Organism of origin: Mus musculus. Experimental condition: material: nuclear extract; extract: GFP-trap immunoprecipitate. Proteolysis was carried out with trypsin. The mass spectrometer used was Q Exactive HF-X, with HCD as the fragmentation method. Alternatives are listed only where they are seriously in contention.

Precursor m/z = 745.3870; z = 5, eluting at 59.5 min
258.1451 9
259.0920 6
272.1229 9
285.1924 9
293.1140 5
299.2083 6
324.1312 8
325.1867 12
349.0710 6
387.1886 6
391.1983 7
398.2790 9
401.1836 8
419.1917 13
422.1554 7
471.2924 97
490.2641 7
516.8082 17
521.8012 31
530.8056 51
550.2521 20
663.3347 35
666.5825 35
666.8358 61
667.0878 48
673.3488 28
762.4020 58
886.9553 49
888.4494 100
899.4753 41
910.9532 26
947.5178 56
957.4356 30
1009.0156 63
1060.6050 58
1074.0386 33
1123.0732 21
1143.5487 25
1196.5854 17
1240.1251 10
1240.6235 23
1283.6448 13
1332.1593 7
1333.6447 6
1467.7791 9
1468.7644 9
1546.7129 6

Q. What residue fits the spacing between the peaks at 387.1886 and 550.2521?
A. Observed 163.0635, residue mass 163.0633, matched to tyrosine (Y).

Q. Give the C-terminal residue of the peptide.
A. Lysine (K)

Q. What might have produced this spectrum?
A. {"KEEYIVGKLPSSFVEPVHSEPVKDEDALEPQVK": "confident, 99%"}

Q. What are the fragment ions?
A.
| m/z | ion |
|---|---|
| 258.1451 | b2 |
| 259.0920 | int(EE) |
| 272.1229 | int(PSS) |
| 285.1924 | int(VGK) |
| 293.1140 | int(EY) |
| 299.2083 | int(GKL) |
| 325.1867 | int(PQV) |
| 387.1886 | b3 |
| 398.2790 | int(IVGK) |
| 419.1917 | int(PSSF) |
| 422.1554 | int(EEY) |
| 471.2924 | y4 |
| 521.8012 | b9-H2O^2 |
| 530.8056 | b9^2 |
| 550.2521 | b4 |
| 663.3347 | b5 |
| 762.4020 | b6 |
| 888.4494 | y24^3 |
| 899.4753 | y8 |
| 910.9532 | y16^2 |
| 947.5178 | b8 |
| 1009.0156 | y18^2 |
| 1060.6050 | b9 |
| 1123.0732 | y20^2 |
| 1143.5487 | y10 |
| 1240.1251 | y22^2 |
| 1240.6235 | y22^2 isotope |
| 1283.6448 | y23^2 |
| 1332.1593 | y24^2 |
| 1467.7791 | y13 |